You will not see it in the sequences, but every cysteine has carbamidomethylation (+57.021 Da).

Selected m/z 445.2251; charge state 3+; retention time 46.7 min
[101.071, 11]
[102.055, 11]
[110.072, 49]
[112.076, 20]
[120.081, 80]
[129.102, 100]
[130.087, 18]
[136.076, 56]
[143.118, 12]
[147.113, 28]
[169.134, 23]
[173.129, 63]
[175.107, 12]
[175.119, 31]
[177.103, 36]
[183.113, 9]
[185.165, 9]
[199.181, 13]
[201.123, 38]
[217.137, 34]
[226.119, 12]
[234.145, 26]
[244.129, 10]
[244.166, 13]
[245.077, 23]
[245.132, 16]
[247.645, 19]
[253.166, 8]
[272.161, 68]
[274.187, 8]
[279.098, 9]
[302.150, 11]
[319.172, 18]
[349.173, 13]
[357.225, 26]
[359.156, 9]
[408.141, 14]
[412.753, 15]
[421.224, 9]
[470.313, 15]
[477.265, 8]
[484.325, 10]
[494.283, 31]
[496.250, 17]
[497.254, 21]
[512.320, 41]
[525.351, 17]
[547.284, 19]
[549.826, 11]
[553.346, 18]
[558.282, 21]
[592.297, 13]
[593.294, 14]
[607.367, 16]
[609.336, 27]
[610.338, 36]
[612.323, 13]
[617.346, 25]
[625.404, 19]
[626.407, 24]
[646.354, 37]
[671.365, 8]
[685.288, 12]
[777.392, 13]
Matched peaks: no assignments
Top candidate: unassigned
Observed mass: 1332.653 Da

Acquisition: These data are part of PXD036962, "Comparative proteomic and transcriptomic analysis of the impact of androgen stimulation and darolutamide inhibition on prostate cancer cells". The analysed material came from Homo sapiens. VCaP cells lysed in 5% SDS, trypsin digestion (S-trap), high-pH reverse phase fractionation into 6 fractions, 2 h nanoLC-MS/MS on Q Exactive Plus, label-free quantification with MaxQuant. Recorded for this sample: strain: VCaP; material: prostate cancer cell line. The protease used was trypsin. Which instrument and fragmentation? Q Exactive Plus and HCD.